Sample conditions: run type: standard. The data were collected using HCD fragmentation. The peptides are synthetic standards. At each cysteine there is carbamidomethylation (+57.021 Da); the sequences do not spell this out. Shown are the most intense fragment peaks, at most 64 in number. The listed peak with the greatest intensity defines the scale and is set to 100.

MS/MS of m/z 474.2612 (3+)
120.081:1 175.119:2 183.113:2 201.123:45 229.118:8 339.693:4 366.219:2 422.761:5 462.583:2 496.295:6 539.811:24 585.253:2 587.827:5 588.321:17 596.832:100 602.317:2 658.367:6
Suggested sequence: DLNSFLWTIRR [0.99]
Modifications: none
Explained intensity: 92%
Backbone bonds with an ion: 6 of 10
Precursor neutral mass: 1419.762 Da
Residues the ladder does not order: D1-L2, W7-R10
Fragment assignments: 120.081 = imm. F, 175.119 = y1, 201.123 = a2, 229.118 = b2, 366.219 = y5²⁺, 422.761 = y6²⁺, 496.295 = y7²⁺, 539.811 = y8²⁺, 587.827 = y9-H2O²⁺, 588.321 = y9-NH3²⁺, 596.832 = y9²⁺